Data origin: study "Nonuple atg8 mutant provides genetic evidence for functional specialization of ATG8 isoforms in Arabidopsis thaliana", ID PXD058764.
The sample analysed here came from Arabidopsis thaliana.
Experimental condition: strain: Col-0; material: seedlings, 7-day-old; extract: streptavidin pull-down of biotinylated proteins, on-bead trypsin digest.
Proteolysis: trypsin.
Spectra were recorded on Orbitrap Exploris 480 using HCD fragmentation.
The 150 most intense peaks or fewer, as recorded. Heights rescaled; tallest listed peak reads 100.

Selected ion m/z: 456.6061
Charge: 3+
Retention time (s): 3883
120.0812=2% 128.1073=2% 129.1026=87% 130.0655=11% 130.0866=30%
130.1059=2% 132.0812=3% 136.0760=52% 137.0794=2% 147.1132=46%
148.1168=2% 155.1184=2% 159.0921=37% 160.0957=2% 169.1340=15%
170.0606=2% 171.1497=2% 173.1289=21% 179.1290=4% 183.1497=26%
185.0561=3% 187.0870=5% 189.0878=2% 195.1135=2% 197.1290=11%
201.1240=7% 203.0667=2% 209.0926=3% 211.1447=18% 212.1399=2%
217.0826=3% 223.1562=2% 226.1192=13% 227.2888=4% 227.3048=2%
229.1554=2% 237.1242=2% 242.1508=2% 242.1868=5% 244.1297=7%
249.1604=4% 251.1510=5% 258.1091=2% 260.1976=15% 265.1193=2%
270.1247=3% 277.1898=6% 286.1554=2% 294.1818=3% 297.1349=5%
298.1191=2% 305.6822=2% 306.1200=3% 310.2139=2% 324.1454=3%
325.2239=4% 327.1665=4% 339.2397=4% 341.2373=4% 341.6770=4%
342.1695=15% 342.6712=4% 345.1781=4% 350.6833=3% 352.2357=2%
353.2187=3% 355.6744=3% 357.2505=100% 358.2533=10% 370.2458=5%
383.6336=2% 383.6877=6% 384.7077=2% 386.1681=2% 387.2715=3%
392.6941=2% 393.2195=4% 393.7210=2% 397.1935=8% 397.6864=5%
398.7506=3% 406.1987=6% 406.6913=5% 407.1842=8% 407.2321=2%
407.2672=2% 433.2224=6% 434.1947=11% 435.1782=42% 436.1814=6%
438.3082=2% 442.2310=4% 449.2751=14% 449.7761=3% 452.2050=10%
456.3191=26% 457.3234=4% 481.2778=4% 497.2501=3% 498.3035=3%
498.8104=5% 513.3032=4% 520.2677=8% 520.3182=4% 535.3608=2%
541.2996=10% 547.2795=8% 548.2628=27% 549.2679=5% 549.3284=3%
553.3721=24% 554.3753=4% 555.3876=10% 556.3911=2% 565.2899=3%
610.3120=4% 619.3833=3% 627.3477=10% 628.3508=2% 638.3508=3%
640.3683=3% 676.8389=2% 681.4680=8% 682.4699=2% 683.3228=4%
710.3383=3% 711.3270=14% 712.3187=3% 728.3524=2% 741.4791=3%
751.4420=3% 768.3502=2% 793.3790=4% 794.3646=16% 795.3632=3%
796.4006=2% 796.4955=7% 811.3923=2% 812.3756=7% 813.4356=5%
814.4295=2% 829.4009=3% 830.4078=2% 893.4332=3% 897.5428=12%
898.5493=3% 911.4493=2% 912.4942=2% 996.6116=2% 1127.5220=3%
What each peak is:
ion	m/z
y1+ +K	147.1132
y2+ +L	260.1976
y3+ +P	357.2505
y3++	179.1290
y5+ +VV	555.3876
b2+ +KL	242.1868
b3+ +Q	370.2458
b4+ +Q	498.3035
b5+ +E	627.3477
b7+ +WV	912.4942
y1-H2O+	129.1026
y1-NH3+	130.0866
y3-H2O+	339.2397
y4-H2O+	438.3082
b3-H2O+	352.2357
b3-NH3+	353.2187
b4-NH3+	481.2778
b6-NH3+	796.4006
internal VPL	310.2139
internal QQE	386.1681
imm(W)	159.0921
y1-H2O+ 13C	130.1059
y1+ 13C	148.1168
imm(W) 13C	160.0957
y3+ 13C	358.2533
y5+ 13C	556.3911
b5+ 13C	628.3508
Plausible peptides: {"KLQQEWVVPLK": "very high, 99%"}
PTMs: none; Chemical formula: C65H106N16O16; Calculated mass: 1366.7973 Da; Explained intensity: 35%; Cleavages seen: 9 of 10; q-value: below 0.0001